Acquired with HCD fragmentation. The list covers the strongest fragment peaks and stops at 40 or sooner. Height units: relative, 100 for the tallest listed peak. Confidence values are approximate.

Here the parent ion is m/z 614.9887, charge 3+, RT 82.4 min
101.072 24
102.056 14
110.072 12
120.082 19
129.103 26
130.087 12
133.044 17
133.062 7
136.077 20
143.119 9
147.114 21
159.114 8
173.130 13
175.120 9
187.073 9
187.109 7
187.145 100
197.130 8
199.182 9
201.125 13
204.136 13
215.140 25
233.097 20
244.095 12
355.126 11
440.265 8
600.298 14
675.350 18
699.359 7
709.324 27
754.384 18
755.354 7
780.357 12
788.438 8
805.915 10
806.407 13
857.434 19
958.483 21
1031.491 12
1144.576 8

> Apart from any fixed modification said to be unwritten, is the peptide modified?
Yes, specifically carbamidomethylation on C14.

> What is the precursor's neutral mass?
Using (m/z − 1.00728) × 3, the mass is 1841.944 Da.

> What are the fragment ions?
| m/z | ion |
|---|---|
| 101.072 | imm. Q |
| 102.056 | imm. E |
| 110.072 | imm. H |
| 129.103 | y1-H2O |
| 130.087 | y1-NH3 |
| 133.044 | imm. C(cam) |
| 147.114 | y1 |
| 173.130 | int(LS-CO) |
| 187.073 | int(GE) |
| 187.109 | y2-NH3 |
| 187.145 | a2 |
| 197.130 | b2-H2O |
| 201.125 | int(LS) |
| 204.136 | y2 |
| 215.140 | b2 |
| 244.095 | int(GEG) |
| 440.265 | y4 |
| 600.298 | y5 |
| 857.434 | y8 |
| 958.483 | y9 |

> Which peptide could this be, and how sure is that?
TLQGEGLSVTGTVC[Carbamidomethyl]HVGK [0.99]

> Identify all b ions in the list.
b2.

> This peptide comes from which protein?
Dehydrogenase/reductase SDR family member 4-like 2 (DHRS4L2, Q6PKH6), residues 75 to 92; the same sequence is also encoded elsewhere (other genes: 1).

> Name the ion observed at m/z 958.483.
The ion at m/z 958.483 is y9, corresponding to the last 9 residues (TGTVCHVGK), charge 1+.